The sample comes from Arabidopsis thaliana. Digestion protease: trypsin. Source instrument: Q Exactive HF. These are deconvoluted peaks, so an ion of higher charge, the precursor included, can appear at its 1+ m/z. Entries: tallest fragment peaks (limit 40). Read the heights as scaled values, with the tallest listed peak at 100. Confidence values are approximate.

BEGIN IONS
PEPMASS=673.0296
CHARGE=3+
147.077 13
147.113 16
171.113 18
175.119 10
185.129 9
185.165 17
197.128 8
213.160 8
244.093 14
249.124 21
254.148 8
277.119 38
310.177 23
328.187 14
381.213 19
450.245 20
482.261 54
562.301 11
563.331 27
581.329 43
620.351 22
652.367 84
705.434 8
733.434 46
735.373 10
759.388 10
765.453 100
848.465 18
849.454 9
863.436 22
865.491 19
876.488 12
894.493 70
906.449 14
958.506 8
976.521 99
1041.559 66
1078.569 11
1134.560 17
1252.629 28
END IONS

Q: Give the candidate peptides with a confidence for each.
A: LGAAHLGLN[Deamidated]QFELAVTAYK
Match confidence: fairly high, 95%
Close rivals: -

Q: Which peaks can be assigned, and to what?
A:
m/z 147.113: y1
m/z 310.177: y2
m/z 381.213: y3
m/z 482.261: y4
m/z 581.329: y5
m/z 652.367: y6
m/z 765.453: y7
m/z 894.493: y8
m/z 1041.559: y9
m/z 171.113: b2
m/z 450.245: b5
m/z 563.331: b6
m/z 620.351: b7
m/z 733.434: b8
m/z 848.465: b9
m/z 976.521: b10
m/z 562.301: b11++
m/z 1252.629: b12
m/z 147.077: y2-NH3++
m/z 876.488: y8-H2O
m/z 958.506: b10-H2O
m/z 185.129: internal LA
m/z 244.093: internal N[Deamidated]Q
m/z 249.124: internal FE-CO
m/z 277.119: internal FE

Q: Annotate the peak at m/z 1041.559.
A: The peak at m/z 1041.559 belongs to y9, i.e. the last 9 residues (FELAVTAYK), charge 1+.

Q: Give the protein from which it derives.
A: Hsp70-Hsp90 organizing protein 1 (HOP1, Q9LNB6), residues 76 to 94 (shared; other genes: 1).

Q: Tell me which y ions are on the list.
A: y1, y2, y3, y4, y5, y6, y7, y8 and y9.